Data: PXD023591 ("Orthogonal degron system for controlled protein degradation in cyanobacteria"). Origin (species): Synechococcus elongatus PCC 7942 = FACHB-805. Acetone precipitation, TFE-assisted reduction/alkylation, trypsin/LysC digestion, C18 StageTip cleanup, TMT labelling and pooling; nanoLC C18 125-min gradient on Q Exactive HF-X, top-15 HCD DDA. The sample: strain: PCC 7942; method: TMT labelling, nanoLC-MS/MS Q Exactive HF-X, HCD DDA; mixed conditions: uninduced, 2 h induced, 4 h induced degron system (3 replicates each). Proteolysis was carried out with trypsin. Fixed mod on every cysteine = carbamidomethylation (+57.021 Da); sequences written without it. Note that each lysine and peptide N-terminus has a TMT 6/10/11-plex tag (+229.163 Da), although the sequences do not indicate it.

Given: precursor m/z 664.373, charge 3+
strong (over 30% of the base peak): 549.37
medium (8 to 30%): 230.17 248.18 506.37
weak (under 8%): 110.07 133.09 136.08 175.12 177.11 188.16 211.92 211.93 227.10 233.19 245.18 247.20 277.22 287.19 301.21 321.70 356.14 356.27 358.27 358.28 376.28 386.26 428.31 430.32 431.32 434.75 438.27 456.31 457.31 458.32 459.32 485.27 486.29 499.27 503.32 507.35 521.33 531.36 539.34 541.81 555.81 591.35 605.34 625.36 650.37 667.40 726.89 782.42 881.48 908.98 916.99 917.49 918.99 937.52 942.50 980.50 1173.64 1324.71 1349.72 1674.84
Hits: {"AGQRPEELVDQYK": "99%"}
Modified residues: only the fixed ones
Molecular formula: C82[13C]8H145N21[15N]2O27
Calculated monoisotopic mass: 1990.0889 Da
Share of listed intensity explained: 21%
Bond coverage: 10 of 12
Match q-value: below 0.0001
From protein: NAD(P)H-quinone oxidoreductase subunit I (ndhI, Q31NJ5)
Organism: Synechococcus elongatus
Observed mass: 1990.097 Da
Fragment ions: 230.17 (whole tag), 376.28 (y1), 667.40 (y3), 782.42 (y4), 499.27 (b7²⁺), 625.36 (b4-NH3), 539.34 (y2), 980.50 (b7-NH3), 1324.71 (b10), 650.37 (y3-NH3), 136.08 (imm. Y), 434.75 (b6²⁺), 726.89 (b11²⁺), 321.70 (b4²⁺), 555.81 (b8²⁺), 605.34 (b9²⁺), 301.21 (b1), 1349.72 (y9), 486.29 (b3), 358.27 (y1-H2O)